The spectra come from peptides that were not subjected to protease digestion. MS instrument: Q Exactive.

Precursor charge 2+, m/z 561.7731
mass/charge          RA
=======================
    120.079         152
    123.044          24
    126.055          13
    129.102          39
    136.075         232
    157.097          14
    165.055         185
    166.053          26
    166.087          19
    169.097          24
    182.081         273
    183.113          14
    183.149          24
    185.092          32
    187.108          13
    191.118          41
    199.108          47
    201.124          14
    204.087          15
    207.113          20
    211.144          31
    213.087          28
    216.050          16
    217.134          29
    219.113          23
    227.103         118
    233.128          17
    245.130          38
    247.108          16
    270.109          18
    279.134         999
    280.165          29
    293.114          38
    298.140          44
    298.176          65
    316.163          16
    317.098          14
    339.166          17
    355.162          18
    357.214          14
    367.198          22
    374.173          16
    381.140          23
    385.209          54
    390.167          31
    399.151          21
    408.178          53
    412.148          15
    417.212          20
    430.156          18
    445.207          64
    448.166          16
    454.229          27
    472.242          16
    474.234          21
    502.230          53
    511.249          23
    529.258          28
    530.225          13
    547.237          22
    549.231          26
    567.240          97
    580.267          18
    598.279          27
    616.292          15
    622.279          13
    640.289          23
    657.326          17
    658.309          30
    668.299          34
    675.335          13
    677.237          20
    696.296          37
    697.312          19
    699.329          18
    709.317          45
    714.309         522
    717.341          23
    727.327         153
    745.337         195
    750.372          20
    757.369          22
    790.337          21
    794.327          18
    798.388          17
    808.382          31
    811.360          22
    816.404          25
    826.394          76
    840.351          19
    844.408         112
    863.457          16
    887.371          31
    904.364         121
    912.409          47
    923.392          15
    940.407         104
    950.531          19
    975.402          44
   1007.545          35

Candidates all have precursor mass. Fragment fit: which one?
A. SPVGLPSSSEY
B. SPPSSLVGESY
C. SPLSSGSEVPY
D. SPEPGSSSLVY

(C)

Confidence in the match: near certain, 99%
Peak assignments: 182.081 is y1 +Y, 279.134 is y2 +P, 185.092 is b2 +SP, 298.176 is b3 +L, 385.209 is b4 +S, 472.242 is b5 +S, 529.258 is b6 +G, 616.292 is b7 +S, 745.337 is b8 +E, 844.408 is b9 +V, 280.165 is b3-H2O, 367.198 is b4-H2O, 454.229 is b5-H2O, 511.249 is b6-H2O, 598.279 is b7-H2O, 727.327 is b8-H2O, 826.394 is b9-H2O, 157.097 is a2, 357.214 is a4, 717.341 is a8, 816.404 is a9, 183.113 is int(LS-H2O), 183.149 is int(PL-CO), 201.124 is int(LS), 211.144 is int(PL), 136.075 is immonium Y